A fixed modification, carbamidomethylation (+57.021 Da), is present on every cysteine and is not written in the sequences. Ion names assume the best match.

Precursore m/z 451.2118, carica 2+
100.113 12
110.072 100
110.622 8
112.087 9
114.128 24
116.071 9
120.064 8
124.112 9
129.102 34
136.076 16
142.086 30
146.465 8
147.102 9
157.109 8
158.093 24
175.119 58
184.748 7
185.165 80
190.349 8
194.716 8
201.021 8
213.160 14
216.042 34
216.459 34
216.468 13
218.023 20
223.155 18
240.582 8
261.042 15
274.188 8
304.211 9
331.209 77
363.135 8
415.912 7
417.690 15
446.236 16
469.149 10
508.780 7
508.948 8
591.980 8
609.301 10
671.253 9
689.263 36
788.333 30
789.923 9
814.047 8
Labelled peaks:
immonium R-NH3	112.087
immonium Y	136.076
y1-H2O	157.109
y1-NH3	158.093
y1	175.119
a2	185.165
b2	213.160
immonium Y(ph)	216.042
y2	274.188
y3	331.209
y4	446.236
y5-H2O	671.253
y5	689.263
y6	788.333
Peptide: LVY(ph)DGVR 0.99
Chemical formula: C37H61N10O14P | Calculated mass: 900.4106 Da | Error: -1.8 ppm | Share of listed intensity explained: 46% | Bond coverage: 6 of 6 | Protein: Catenin alpha-2 (Ctnna2, Q61301) | Residues: 615-621 | Order not fixed by the main ion series: none

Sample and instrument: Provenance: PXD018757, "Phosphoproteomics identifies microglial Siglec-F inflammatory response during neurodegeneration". Sample: Mus musculus. Sample details: method: TMT labelled, phosphopeptide enrichment, LC-MS/MS; extract: phosphotyrosine enrichment. Protease used: trypsin. Fragmentation by HCD.